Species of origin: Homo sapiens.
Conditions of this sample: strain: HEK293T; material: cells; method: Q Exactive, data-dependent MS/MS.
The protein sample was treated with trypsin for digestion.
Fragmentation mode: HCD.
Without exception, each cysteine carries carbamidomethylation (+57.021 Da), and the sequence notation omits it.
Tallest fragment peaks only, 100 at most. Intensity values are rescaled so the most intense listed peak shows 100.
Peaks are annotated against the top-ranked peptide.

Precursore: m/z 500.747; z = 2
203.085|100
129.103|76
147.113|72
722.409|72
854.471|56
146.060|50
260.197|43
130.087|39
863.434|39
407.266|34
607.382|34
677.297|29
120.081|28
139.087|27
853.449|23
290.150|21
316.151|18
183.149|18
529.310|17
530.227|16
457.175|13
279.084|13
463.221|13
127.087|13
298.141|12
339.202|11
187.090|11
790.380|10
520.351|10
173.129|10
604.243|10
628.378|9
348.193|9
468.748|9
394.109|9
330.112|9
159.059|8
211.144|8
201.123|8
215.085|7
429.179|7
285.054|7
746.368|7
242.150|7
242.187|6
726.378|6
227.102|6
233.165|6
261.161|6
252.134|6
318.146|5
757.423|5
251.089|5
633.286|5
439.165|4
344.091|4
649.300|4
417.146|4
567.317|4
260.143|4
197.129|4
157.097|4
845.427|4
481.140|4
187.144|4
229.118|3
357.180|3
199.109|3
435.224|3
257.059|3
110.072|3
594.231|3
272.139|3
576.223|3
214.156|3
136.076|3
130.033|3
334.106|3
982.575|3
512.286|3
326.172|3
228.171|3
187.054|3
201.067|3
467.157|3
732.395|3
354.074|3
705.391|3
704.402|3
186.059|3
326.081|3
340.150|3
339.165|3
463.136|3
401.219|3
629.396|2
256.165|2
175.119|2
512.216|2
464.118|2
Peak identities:
- 147.113: y1 +K
- 260.197: y2 +L
- 407.266: y3 +F
- 520.351: y4 +L
- 607.382: y5 +S
- 722.409: y6 +D
- 853.449: y7 +M
- 279.084: b2 +M(+15.99)M
- 394.109: b3 +D
- 481.140: b4 +S
- 594.231: b5 +L
- 129.103: y1-18
- 130.087: y1-17
- 242.187: y2-18
- 704.402: y6-18
- 215.085: b2-64
- 330.112: b3-64
- 417.146: b4-64
- 463.136: b4-18
- 530.227: b5-64
- 677.297: b6-64
- 790.380: b7-64
- 251.089: a2
- 468.748: prec-64(2+)
- 298.141: internal DSL-18
- 316.151: internal DSL
- 334.106: internal MDS
- 348.193: internal SLF
- 463.221: internal DSLF
- 120.081: imm F
Rank 1: M(+15.99)MDSLFLK
Chance of being right: 0.95
Elemental formula: C44H73N9O13S2
Calculated monoisotopic mass: 999.4769 Da
Matched intensity: 50%
Cleavages seen: 7 of 7
Taxon: Homo sapiens
Neutral mass: 999.479 Da